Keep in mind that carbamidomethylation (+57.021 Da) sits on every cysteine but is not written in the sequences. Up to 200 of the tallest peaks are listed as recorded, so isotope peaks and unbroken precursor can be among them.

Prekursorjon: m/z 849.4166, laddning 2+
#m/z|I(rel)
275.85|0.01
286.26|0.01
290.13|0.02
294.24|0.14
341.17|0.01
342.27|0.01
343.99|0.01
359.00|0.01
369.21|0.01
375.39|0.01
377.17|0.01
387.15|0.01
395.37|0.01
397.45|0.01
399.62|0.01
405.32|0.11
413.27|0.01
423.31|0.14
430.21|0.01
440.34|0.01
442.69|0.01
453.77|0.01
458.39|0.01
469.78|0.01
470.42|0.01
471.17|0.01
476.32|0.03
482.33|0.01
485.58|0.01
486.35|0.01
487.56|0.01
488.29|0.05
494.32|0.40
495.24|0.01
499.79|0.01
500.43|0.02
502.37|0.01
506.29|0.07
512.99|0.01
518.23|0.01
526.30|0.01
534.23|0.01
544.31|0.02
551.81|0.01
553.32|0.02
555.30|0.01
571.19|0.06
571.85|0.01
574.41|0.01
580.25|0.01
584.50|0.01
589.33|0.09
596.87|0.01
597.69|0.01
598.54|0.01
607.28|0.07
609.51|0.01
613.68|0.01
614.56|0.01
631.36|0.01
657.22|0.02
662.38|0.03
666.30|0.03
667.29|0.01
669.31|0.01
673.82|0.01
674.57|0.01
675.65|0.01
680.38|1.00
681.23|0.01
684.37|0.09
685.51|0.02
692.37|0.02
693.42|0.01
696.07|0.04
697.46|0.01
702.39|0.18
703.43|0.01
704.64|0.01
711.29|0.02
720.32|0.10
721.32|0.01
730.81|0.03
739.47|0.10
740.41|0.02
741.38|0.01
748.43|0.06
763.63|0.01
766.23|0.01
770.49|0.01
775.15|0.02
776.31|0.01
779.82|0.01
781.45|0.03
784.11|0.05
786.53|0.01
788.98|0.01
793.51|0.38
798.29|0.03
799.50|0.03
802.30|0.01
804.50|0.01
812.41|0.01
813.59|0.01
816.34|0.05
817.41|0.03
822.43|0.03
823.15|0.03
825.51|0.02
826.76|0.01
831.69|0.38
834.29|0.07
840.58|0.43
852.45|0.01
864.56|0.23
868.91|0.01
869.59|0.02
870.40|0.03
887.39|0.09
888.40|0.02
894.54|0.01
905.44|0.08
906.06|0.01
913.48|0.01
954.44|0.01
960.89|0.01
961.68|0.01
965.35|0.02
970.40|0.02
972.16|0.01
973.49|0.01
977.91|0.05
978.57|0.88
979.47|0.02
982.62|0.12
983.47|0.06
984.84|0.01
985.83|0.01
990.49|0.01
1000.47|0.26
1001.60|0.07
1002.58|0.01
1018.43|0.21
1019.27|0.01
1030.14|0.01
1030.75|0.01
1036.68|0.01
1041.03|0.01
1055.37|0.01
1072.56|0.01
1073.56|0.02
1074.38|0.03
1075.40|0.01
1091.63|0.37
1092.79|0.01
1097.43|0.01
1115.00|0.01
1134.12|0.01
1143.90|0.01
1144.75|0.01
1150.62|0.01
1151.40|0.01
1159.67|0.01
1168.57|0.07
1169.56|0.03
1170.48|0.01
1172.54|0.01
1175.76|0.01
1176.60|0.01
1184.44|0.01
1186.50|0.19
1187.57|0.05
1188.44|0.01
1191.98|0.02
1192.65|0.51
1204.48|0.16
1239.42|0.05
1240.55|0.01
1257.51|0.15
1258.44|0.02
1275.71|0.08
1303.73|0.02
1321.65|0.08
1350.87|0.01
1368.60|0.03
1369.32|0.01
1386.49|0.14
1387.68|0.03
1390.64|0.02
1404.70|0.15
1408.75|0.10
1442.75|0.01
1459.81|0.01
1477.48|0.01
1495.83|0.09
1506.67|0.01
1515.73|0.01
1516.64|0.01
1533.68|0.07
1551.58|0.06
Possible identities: {"MASSETINAIWAEFK": "firm"}
Mods: none | Explained intensity: 72% | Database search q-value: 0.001 | Order taken from the database: F14-K15
Annotated peaks: 294.24 [y2] | 423.31 [y3] | 494.32 [y4] | 680.38 [y5] | 793.51 [y6] | 864.56 [y7] | 978.57 [y8] | 1091.63 [y9] | 1192.65 [y10] | 1321.65 [y11] | 1408.75 [y12] | 1495.83 [y13] | 748.43 [y13++] | 784.11 [y14++] | 290.13 [b3] | 506.29 [b5] | 607.28 [b6] | 720.32 [b7] | 834.29 [b8] | 905.44 [b9] | 1018.43 [b10] | 1204.48 [b11] | 1275.71 [b12] | 1404.70 [b13] | 405.32 [y3-H2O] | 476.32 [y4-H2O] | 662.38 [y5-H2O] | 1303.73 [y11-H2O] | 739.47 [y13-H2O++] | 488.29 [b5-H2O] | 589.33 [b6-H2O] | 702.39 [b7-H2O] | 816.34 [b8-H2O] | 887.39 [b9-H2O] | 1000.47 [b10-H2O] | 1186.50 [b11-H2O] | 1257.51 [b12-H2O] | 1533.68 [b14-H2O] | 840.58 [prec-H2O++] | 495.24 [y4 iso1] | 681.23 [y5 iso1] | 703.43 [b7-H2O iso1] | 721.32 [b7 iso1] | 979.47 [y8 iso1] | 1019.27 [b10 iso1] | 1092.79 [y9 iso1] | 1258.44 [b12-H2O iso1]

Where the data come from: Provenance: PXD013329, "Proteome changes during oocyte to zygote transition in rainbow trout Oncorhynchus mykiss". The specimen is from Oncorhynchus mykiss. Eggs bead-pulverized in 1% SDS; 100 µg protein run briefly into SDS-PAGE, lanes cut, reduced, alkylated, trypsin in-gel digested; nanoLC C18 60 min gradient, Orbitrap top-4 data-dependent acquisition. Sample conditions: material: egg; extract: 1% SDS lysate, in-gel trypsin digest. Protein cleavage by trypsin. Measured on LTQ Orbitrap Elite (CID). Fragment masses are of low resolution, good to about 0.5 m/z.